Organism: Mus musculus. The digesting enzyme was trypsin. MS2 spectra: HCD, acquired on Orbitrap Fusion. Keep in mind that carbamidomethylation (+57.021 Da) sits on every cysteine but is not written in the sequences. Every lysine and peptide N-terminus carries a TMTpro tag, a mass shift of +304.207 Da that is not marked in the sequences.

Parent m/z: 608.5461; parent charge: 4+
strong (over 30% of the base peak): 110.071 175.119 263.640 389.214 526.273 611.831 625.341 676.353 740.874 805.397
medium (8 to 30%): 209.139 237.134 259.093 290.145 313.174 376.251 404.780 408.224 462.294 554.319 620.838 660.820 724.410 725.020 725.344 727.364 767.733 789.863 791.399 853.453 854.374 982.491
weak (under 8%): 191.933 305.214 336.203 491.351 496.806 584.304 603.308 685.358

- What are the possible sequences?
  AKDS(+79.97)DDEEEVVHVDR
Confidence: 0.99

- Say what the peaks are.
  110.071 (Imm-H), 175.119 (y1), 209.139 (int(VH-CO)), 237.134 (int(VH)), 259.093 (int(EE)), 263.640 (y4(2+)), 290.145 (y2), 305.214 (intact tag), 313.174 (y5(2+)), 336.203 (int(VVH)), 376.251 (b1), 389.214 (y3), 404.780 (b2(2+)), 462.294 (b3(2+)), 496.806 (b4-H3PO4(2+)), 526.273 (y4), 554.319 (b5-H3PO4(2+)), 603.308 (b5(2+)), 611.831 (b6-H3PO4(2+)), 625.341 (y5), 660.820 (b6(2+)), 676.353 (b7-H3PO4(2+)), 724.410 (y6), 725.344 (b7(2+)), 740.874 (b8-H3PO4(2+)), 789.863 (b8(2+)), 805.397 (b9-H3PO4(2+)), 853.453 (y7), 982.491 (y8)

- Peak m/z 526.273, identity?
  What appears at m/z 526.273 is y4, namely the last 4 residues (HVDR), charge 1+.

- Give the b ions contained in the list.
  b1, b2, b3, b5, b6, b7 and b8.

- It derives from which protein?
  Syntaxin-1B (Stx1b, P61264), residues 11 to 25.

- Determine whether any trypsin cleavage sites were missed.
  n = 1; after K2.